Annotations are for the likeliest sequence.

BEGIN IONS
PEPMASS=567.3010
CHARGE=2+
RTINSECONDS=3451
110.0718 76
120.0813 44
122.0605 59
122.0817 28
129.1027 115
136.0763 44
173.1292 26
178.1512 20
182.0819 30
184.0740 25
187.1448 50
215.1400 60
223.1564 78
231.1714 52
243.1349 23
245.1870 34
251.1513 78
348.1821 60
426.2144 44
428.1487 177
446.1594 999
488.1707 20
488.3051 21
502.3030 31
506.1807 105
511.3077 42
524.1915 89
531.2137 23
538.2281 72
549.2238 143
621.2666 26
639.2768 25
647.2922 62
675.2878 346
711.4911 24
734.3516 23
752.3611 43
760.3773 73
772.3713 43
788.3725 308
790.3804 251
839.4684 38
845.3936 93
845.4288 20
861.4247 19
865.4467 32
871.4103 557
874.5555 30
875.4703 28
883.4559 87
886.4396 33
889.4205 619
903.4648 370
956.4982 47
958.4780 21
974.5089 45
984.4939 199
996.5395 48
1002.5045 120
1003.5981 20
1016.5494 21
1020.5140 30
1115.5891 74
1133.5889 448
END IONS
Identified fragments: 245.1870 -> y2 +LL, 883.4559 -> y8, 996.5395 -> y9 +I, 251.1513 -> b2 +HI, 538.2281 -> b5 +DGD, 675.2878 -> b6 +H, 788.3725 -> b7 +L, 889.4205 -> b8 +T, 1002.5045 -> b9 +L, 865.4467 -> y8-H2O, 871.4103 -> b8-H2O, 984.4939 -> b9-H2O, 223.1564 -> a2, 647.2922 -> a6, 760.3773 -> a7, 861.4247 -> a8, 974.5089 -> a9, 110.0718 -> imm H
Ranked matches:
  HIDGDHLTLL | confident
PTMs: none
Formula: C50H80N14O16
Calculated mass: 1132.5877 Da
Precursor error: -0.2 ppm
Cleavages seen: 7 of 9
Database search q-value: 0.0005

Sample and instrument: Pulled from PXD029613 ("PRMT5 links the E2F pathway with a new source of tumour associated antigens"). Sample organism: Homo sapiens. Sample conditions: strain: HCT116; material: colon cancer cells. Peptides analyzed as is, no protease digest. Instrument of acquisition: Orbitrap Fusion Lumos.